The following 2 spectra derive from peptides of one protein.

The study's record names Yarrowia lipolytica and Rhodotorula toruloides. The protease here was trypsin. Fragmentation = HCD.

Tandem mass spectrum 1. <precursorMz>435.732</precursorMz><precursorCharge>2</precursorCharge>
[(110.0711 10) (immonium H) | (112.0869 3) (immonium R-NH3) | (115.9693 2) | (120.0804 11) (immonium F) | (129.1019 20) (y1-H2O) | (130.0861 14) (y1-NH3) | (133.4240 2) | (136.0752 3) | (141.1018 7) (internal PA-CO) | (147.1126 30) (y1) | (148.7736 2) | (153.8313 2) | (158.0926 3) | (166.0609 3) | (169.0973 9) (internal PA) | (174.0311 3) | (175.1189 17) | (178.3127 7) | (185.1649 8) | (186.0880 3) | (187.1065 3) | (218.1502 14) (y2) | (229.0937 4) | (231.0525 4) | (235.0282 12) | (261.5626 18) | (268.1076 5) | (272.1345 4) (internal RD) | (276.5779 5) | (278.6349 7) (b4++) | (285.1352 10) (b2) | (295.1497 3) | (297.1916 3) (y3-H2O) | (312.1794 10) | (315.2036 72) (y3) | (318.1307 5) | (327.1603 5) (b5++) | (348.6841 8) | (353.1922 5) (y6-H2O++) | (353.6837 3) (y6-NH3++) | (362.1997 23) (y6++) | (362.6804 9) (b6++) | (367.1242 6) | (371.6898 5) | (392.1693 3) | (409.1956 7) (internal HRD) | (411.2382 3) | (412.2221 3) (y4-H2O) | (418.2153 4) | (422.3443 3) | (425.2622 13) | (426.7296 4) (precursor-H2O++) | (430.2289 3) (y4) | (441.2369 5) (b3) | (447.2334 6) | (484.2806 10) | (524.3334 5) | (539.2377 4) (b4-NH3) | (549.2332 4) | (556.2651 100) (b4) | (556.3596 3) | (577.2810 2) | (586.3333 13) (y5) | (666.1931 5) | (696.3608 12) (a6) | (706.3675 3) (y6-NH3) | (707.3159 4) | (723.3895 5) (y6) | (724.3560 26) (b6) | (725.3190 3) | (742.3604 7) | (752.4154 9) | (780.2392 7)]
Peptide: FHRDPAK [firm]

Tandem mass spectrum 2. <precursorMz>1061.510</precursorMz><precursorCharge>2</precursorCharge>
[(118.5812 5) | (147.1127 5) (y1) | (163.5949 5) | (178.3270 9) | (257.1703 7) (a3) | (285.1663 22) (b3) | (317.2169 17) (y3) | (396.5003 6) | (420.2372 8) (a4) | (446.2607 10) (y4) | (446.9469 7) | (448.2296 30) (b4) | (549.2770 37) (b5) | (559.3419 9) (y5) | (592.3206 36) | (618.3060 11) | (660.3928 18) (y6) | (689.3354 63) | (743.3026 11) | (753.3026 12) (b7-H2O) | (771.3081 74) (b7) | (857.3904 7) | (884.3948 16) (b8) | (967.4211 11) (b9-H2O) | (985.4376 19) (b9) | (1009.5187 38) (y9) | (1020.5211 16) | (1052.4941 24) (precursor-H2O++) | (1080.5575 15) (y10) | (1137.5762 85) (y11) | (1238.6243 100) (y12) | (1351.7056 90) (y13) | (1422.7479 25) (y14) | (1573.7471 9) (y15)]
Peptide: RGAYTC(+47.98)ALTGASFDTLEGLK [good]

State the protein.
VLRF1 domain-containing protein (FGENESH: predicted gene_16.80, A0A0K3CQB2, Rhodotorula toruloides).

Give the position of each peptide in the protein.
RGAYTCALTGASFDTLEGLK (62-81), FHRDPAK (569-575).

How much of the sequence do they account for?
Coverage: 27 of 694 residues, 4%.